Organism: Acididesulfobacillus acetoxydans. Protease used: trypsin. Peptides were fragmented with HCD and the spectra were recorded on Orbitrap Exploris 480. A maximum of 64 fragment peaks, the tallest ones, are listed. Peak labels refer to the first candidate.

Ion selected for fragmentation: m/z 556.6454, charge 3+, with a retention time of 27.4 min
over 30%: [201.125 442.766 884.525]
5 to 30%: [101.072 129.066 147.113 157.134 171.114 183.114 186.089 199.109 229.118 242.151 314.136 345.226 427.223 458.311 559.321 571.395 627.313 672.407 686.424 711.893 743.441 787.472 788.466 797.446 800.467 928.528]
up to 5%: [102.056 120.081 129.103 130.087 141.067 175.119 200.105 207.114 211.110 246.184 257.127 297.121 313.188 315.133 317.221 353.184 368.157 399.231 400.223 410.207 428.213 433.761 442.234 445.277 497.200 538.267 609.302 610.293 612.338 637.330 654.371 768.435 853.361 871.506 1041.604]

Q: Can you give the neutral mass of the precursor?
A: 1666.914 Da, calculated as (m/z − 1.00728) × 3.

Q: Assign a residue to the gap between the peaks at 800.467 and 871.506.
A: The gap is 71.039, which matches alanine (A), residue mass 71.037.

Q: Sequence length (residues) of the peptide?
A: The peptide is 18 residues long.

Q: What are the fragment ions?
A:
101.072 → Imm-Q
102.056 → Imm-E
129.103 → y1-H2O
130.087 → y1-NH3
147.113 → y1
186.089 → b3
200.105 → int AGA
242.151 → int AIG
246.184 → y2
257.127 → int GAGA
297.121 → b4-H2O
313.188 → int LQA
315.133 → b4
317.221 → y3
400.223 → a5
410.207 → b5-H2O
428.213 → b5
442.234 → int AELQ
445.277 → y4
538.267 → b6-H2O
559.321 → y5
609.302 → b7-H2O
610.293 → b7-NH3
612.338 → y13-NH3^2
627.313 → b7
672.407 → y6
743.441 → y7
768.435 → y16-H2O^2
797.446 → y17-NH3^2
800.467 → y8
871.506 → y9
928.528 → y10
1041.604 → y11

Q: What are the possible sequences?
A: GGAELQAIGAGALNQAVK (99%)
Likely also present: EVPTDLLAVR, charge 2, m/z 556.82; its peaks: y1 175.119, b2 229.118, y3 345.226, b4 427.223, y4 458.311, y5 571.395, y6 686.424, y7 787.472, y8 884.525